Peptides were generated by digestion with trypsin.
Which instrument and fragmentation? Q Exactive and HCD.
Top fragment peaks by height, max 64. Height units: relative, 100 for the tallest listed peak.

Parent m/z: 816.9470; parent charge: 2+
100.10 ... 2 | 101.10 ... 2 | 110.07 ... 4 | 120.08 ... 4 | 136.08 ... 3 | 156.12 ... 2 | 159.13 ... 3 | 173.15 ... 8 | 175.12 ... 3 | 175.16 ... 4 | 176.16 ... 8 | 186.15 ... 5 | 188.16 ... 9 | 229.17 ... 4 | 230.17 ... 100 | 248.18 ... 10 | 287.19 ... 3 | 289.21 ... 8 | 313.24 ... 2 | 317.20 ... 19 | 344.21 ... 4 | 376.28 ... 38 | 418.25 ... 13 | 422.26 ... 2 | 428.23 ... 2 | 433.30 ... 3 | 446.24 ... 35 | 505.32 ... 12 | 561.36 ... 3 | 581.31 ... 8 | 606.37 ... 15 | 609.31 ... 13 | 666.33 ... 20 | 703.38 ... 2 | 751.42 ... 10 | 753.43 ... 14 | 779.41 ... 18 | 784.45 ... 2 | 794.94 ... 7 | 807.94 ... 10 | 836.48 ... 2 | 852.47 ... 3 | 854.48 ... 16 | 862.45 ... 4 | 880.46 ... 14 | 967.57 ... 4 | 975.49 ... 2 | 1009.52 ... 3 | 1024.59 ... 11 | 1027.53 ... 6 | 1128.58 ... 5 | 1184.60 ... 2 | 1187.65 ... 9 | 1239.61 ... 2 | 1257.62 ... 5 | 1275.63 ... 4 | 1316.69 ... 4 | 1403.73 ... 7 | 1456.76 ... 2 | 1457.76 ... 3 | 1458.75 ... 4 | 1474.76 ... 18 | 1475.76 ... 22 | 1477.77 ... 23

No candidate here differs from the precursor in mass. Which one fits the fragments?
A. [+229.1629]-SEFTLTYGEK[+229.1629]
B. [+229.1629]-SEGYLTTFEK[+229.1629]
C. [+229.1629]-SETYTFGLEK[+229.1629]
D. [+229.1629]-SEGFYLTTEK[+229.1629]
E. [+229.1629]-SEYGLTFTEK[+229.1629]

E = [+229.1629]-SEYGLTFTEK[+229.1629].

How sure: 99%
Peak identities: [(120.08, "imm F"), (136.08, "imm Y"), (230.17, "intact tag"), (289.21, "a1"), (317.20, "b1"), (376.28, "y1"), (418.25, "a2"), (428.23, "b2-H2O"), (446.24, "b2"), (505.32, "y2"), (581.31, "a3"), (606.37, "y3"), (609.31, "b3"), (666.33, "b4"), (751.42, "a5"), (753.43, "y4"), (779.41, "b5"), (807.94, "prec-H2O 2+"), (852.47, "a6"), (854.48, "y5"), (862.45, "b6-H2O"), (880.46, "b6"), (967.57, "y6"), (1009.52, "b7-H2O"), (1024.59, "y7"), (1027.53, "b7"), (1128.58, "b8"), (1187.65, "y8"), (1239.61, "b9-H2O"), (1257.62, "b9"), (1316.69, "y9")]